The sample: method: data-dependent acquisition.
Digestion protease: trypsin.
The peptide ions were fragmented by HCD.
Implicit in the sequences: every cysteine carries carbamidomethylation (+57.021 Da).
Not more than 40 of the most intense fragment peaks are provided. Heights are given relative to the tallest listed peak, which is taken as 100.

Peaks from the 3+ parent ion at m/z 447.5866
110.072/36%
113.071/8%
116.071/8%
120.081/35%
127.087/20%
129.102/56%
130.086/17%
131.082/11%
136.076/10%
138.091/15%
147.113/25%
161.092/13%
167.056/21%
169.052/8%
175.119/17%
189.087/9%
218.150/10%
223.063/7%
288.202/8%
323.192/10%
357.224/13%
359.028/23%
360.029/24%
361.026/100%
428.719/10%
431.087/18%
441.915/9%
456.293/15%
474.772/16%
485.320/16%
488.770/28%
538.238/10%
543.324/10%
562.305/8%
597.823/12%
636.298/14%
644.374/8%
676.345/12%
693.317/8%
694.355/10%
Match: RVTKPEAGHFAK
Match confidence: 0.80
Other contenders: none
Peak assignments:
147.113	y1
218.150	y2
428.719	y8++
357.224	b3
485.320	b4
488.770	b9++
562.305	b10++
597.823	b11++
129.102	y1-H2O
130.086	y1-NH3
120.081	b2-NH3++
441.915	prec-NH3+++
110.072	imm. H